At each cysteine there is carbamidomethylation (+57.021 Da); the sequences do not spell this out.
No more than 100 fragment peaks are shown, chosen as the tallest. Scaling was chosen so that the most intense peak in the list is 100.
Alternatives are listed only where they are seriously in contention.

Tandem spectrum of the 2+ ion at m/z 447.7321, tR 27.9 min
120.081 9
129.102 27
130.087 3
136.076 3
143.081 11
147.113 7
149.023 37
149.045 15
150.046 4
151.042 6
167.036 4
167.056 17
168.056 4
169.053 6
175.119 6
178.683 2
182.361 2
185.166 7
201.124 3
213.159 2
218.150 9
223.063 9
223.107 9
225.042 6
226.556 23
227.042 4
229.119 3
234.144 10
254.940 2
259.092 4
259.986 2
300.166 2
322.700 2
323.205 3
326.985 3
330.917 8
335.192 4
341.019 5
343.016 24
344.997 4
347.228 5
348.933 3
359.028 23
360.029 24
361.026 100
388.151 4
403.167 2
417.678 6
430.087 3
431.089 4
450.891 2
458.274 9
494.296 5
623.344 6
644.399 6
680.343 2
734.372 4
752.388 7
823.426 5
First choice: AAEEFLSK
Reliability: high, 90%
Chemical formula: C40H63N9O14 | Calculated mass: 893.4494 Da | Precursor error: +0.2 ppm | Share of listed intensity explained: 18% | Bond coverage: 7 of 7 | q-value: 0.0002 | Order not shown by the fragments: none
Fragment assignments:
120.081  immonium F
129.102  y(1)-H2O
130.087  y(1)-NH3
143.081  b(2)
147.113  y(1)
234.144  y(2)
347.228  y(3)
494.296  y(4)
623.344  y(5)
734.372  y(6)-H2O
752.388  y(6)
823.426  y(7)

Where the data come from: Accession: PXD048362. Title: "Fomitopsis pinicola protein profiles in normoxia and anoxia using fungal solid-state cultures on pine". The sample analysed here came from Fomitopsis pinicola. Digestion: trypsin. Tandem mass spectra were obtained on Orbitrap Exploris 480.